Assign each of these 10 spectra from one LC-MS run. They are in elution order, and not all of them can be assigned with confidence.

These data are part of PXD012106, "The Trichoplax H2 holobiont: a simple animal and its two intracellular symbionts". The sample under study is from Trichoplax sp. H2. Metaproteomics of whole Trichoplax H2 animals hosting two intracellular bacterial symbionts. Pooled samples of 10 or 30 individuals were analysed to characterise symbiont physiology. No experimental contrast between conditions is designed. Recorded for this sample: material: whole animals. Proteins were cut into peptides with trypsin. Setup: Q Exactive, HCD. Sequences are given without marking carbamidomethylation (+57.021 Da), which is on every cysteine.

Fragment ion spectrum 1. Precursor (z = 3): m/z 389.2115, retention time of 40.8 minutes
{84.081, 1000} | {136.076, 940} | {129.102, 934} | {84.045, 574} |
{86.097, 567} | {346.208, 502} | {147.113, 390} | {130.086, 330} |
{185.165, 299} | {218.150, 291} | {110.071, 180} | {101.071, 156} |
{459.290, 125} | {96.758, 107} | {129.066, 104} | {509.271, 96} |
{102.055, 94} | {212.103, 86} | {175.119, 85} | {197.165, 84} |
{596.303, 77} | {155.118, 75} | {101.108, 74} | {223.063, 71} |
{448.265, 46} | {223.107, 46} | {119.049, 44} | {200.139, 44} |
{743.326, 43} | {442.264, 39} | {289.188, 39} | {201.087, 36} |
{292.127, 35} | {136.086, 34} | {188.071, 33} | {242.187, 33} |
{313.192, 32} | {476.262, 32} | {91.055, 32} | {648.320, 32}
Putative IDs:
#1 KIAEQSYGAAK | 99%
Molecular formula: C51H84N14O17
Mass error: -1.0 ppm
Protein match: SH3 domain-containing protein (TRIADDRAFT_59503, B3S5L2)
Location: 53-63
Identified fragments:
- y_1, 147.113
- y_2, 218.150
- y_3, 289.188
- y_4, 346.208
- y_5, 509.271
- y_6, 596.303
- b_2, 242.187
- b_4, 442.264
- y_1-H2O, 129.102
- y_1-NH3, 130.086
- y_2-H2O, 200.139
- a_1, 101.108
- internal-GA, 129.066
- internal-AE, 201.087
- internal-YGA, 292.127
- imm E-H2O, 84.045
- imm K-NH3, 84.081
- imm L/I, 86.097
- imm Q, 101.071
- imm E, 102.055
- imm Y, 136.076

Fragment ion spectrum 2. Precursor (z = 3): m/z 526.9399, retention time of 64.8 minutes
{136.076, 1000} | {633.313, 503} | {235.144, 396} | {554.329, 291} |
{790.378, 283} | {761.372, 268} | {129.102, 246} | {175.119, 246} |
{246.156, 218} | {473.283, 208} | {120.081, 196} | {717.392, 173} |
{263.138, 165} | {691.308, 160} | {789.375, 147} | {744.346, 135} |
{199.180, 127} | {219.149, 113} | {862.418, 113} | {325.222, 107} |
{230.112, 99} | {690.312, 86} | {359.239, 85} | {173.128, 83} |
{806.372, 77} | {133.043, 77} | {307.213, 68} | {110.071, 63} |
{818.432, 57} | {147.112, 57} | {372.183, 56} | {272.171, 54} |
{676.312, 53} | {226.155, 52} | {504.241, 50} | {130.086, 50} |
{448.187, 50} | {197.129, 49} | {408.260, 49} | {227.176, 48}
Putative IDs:
#1 KPVTQYTQCNLAR | 99%
Molecular formula: C67H111N21O21S
Mass error: -0.3 ppm
Protein match: Melanotransferrin (TRIADDRAFT_52263, B3RM77)
Location: 615-627
Identified fragments:
- y_1, 175.119
- y_2, 246.156
- y_3, 359.239
- y_4, 473.283
- y_5, 633.313
- y_6, 761.372
- y_7, 862.418
- b_2, 226.155
- b_3, 325.222
- b_5, 554.329
- b_6, 717.392
- b_7, 818.432
- y_6-NH3, 744.346
- y_8-H2O++, 504.241
- b_3-H2O, 307.213
- b_4-H2O, 408.260
- internal-PV, 197.129
- internal-TQ, 230.112
- imm C(cam), 133.043
- imm Y, 136.076

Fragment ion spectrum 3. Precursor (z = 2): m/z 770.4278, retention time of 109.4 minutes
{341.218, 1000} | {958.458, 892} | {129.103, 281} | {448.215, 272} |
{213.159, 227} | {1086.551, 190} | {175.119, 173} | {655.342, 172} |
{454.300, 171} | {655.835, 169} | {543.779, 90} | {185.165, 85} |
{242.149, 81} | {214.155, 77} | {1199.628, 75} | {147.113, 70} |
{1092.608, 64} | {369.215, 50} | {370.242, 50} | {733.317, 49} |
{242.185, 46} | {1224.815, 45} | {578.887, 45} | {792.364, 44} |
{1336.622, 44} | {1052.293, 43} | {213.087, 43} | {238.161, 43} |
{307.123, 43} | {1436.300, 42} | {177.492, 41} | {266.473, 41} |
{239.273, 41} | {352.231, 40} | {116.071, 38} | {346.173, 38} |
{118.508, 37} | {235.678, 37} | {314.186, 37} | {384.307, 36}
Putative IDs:
#1 LVQIKPQGLDSGER | 90%
Molecular formula: C66H114N20O22
Mass error: -0.4 ppm
Protein match: Glucosidase 2 subunit beta (TRIADDRAFT_64136, B3S3S3)
Location: 292-305
Identified fragments:
- y_1, 175.119
- y_4, 448.215
- y_9, 958.458
- y_10, 1086.551
- y_10++, 543.779
- y_11, 1199.628
- b_2, 213.159
- b_3, 341.218
- b_4, 454.300
- y_12-H2O++, 655.342
- y_12-NH3++, 655.835
- a_2, 185.165
- internal-QI-CO, 214.155
- internal-QI, 242.149
- internal-IK, 242.185
- internal-QIK, 370.242

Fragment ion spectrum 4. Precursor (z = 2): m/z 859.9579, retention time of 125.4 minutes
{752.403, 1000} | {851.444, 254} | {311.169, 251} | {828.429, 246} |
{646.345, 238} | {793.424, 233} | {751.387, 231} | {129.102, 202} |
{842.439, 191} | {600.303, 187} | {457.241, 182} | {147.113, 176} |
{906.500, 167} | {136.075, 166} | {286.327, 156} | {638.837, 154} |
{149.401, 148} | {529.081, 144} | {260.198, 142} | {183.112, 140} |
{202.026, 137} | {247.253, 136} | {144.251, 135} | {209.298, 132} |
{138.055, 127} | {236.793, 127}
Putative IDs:
#1 VTQQLNEIFKQNEK | 90%
Molecular formula: C75H123N21O25
Mass error: +0.8 ppm
Protein match: GMP reductase (TRIADDRAFT_63276, B3RVD3)
Location: 336-349
Identified fragments:
- y_1, 147.113
- y_5, 646.345
- y_6, 793.424
- y_7, 906.500
- b_4, 457.241
- y_1-H2O, 129.102
- y_12-NH3++, 751.387
- b_2-H2O, 183.112
- b_3-H2O, 311.169
- parent-NH3++, 851.444

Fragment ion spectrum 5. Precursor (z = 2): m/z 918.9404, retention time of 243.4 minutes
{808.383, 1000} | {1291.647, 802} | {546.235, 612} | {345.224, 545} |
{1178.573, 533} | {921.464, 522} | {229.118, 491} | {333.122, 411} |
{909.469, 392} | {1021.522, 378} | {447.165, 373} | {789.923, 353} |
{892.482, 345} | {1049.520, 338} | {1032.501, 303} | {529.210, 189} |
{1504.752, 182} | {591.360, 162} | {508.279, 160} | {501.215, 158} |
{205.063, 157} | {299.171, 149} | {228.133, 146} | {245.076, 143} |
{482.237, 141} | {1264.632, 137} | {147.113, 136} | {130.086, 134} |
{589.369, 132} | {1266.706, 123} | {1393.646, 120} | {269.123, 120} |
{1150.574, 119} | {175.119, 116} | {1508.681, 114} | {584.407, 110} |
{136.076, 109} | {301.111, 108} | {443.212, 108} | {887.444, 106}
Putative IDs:
#1 M(ox)GQNVLEQLGQDDFVK | 99%
Molecular formula: C78H125N21O28S
Mass error: -3.3 ppm
Protein match: phosphoenolpyruvate carboxykinase (GTP) (TRIADDRAFT_49773, B3RIR2)
Location: 163-178
Identified fragments:
- y_1, 147.113
- y_4, 508.279
- y_7, 808.383
- y_8, 921.464
- y_9, 1049.520
- y_10, 1178.573
- y_11, 1291.647
- y_13, 1504.752
- b_2, 205.063
- b_3, 333.122
- b_4, 447.165
- b_5, 546.235
- y_1-NH3, 130.086
- y_9-NH3, 1032.501
- b_3-CH4SO, 269.123
- b_5-CH4SO, 482.237
- b_5-NH3, 529.210
- internal-QLG, 299.171
- internal-GQD, 301.111

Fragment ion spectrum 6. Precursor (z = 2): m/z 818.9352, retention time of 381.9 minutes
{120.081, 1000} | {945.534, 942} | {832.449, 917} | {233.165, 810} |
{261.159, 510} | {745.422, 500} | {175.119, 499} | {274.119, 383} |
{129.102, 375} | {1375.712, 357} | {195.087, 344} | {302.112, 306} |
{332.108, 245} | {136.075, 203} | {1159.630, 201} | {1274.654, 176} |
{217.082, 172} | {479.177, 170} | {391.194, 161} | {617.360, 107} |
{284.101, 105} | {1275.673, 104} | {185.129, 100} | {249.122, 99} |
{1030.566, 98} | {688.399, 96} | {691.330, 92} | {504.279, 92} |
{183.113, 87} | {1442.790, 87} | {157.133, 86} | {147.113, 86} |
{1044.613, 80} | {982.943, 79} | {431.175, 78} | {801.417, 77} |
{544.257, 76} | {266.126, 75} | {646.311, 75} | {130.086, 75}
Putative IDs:
#1 LFTDDVLSGALLTDR at M+1 | 90%
Molecular formula: C72H118N18O25
Identified fragments:
- y_1, 175.119
- y_3, 391.194
- y_4, 504.279
- y_5, 617.360
- y_6, 688.399
- y_7, 745.422
- y_8, 832.449
- y_9, 945.534
- y_10, 1044.613
- y_11, 1159.630
- y_12, 1274.654
- y_13, 1375.712
- b_2, 261.159
- b_6, 691.330
- a_2, 233.165
- internal-AL-CO, 157.133
- internal-AL, 185.129
- internal-TD, 217.082
- internal-FT, 249.122
- internal-TDD, 332.108
- internal-TDDV, 431.175
- internal-FTDD, 479.177
- imm F, 120.081

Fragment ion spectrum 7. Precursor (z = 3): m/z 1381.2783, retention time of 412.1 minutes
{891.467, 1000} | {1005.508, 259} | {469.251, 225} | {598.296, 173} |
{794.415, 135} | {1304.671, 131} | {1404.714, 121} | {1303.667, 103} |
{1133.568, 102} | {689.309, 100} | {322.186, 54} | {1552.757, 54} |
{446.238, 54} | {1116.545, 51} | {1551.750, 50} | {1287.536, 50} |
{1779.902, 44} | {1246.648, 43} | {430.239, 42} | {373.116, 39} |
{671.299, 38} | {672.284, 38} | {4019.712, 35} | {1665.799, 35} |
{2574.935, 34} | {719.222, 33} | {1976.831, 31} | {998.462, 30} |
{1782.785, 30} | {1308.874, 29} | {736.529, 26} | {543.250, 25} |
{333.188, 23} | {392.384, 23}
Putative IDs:
#1 QTDKSEPCDLMFFGSDDNFENIM(ox)TGLQNPPVEFFR | 85%
#2 something else | 15%
Molecular formula: C181H265N45O61S3
Mass error: -1.2 ppm
Protein match: SCP2 domain-containing protein (TRIADDRAFT_59382, B3S4X5)
Location: 81-115
Identified fragments:
- y_2, 322.186
- y_3, 469.251
- y_4, 598.296
- y_6, 794.415
- y_7, 891.467
- y_7++, 446.238
- y_8, 1005.508
- y_9, 1133.568
- y_10, 1246.648
- y_11, 1303.667
- y_12, 1404.714
- y_13, 1551.750
- b_6, 689.309
- y_9-NH3, 1116.545
- y_30-H2O++, 1782.785
- b_6-H2O, 671.299
- b_6-NH3, 672.284
- b_11-H2O, 1287.536
- internal-PCD, 373.116
- y_11 isotope, 1304.671
- y_13 isotope, 1552.757

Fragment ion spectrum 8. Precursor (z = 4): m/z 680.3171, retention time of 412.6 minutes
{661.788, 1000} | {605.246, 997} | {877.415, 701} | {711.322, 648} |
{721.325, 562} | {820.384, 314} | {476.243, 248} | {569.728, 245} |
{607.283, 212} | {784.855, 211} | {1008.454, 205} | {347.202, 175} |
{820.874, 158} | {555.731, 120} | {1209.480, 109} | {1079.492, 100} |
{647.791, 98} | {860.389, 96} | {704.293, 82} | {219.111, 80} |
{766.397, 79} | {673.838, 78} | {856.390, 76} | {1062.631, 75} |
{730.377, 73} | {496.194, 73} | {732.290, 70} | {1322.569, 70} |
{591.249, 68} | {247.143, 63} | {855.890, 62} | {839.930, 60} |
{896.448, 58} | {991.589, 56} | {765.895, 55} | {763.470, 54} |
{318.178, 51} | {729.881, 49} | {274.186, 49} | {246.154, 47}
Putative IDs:
#1 GIHDDHSDNFAIVFAAMGVNMETAR | 99%
Molecular formula: C116H176N34O38S2
Mass error: +2.5 ppm
Protein match: Vacuolar proton pump subunit B (TRIADDRAFT_32492, B3SAY3)
Location: 197-221
Identified fragments:
- y_2, 246.154
- y_3, 347.202
- y_4, 476.243
- y_5, 607.283
- y_6, 721.325
- y_8, 877.415
- y_9, 1008.454
- y_10, 1079.492
- b_9++, 496.194
- b_10++, 569.728
- b_11, 1209.480
- b_11++, 605.246
- b_12, 1322.569
- b_12++, 661.788
- b_13++, 711.322
- b_14++, 784.855
- b_16++, 855.890
- y_6-NH3, 704.293
- y_8-NH3, 860.389
- internal-FA, 219.111
- internal-VF, 247.143
- internal-VFA, 318.178
- b_16++ isotope, 856.390

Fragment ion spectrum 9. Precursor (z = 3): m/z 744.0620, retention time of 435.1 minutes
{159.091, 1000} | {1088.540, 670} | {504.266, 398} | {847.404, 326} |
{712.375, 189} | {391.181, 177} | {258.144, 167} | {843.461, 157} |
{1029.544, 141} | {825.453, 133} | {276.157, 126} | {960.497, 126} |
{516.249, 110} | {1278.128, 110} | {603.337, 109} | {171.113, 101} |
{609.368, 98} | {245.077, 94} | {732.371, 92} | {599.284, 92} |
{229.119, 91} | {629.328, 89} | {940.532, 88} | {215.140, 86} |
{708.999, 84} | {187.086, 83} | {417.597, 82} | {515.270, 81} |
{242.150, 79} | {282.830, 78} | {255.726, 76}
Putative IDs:
#1 IPSSMLTIWLGAIDEVLDEK | 99%
Molecular formula: C101H164N22O32S
Mass error: +1.7 ppm
Protein match: uracil phosphoribosyltransferase (TRIADDRAFT_19984, B3RI24)
Location: 186-205
Identified fragments:
- y_2, 276.157
- y_3, 391.181
- y_4, 504.266
- y_5, 603.337
- y_6, 732.371
- y_7, 847.404
- y_8, 960.497
- y_10, 1088.540
- b_5, 516.249
- b_6, 629.328
- b_8, 843.461
- b_9, 1029.544
- y_2-H2O, 258.144
- y_3-H2O++, 187.086
- b_7-H2O, 712.375
- b_8-H2O, 825.453
- internal-LG, 171.113
- internal-LT, 215.140
- internal-ID, 229.119
- internal-LGA, 242.150
- internal-DE, 245.077
- imm W, 159.091

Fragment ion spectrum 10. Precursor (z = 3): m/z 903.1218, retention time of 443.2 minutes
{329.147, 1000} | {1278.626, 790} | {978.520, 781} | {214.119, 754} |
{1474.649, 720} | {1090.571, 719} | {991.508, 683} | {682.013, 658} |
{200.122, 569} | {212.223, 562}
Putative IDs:
#1 VNDVILGGTFQVGEWDTTLDADITK | 60%
#2 something else | 40%
Identified fragments:
- y_11, 1278.626
- b_2, 214.119
- b_3, 329.147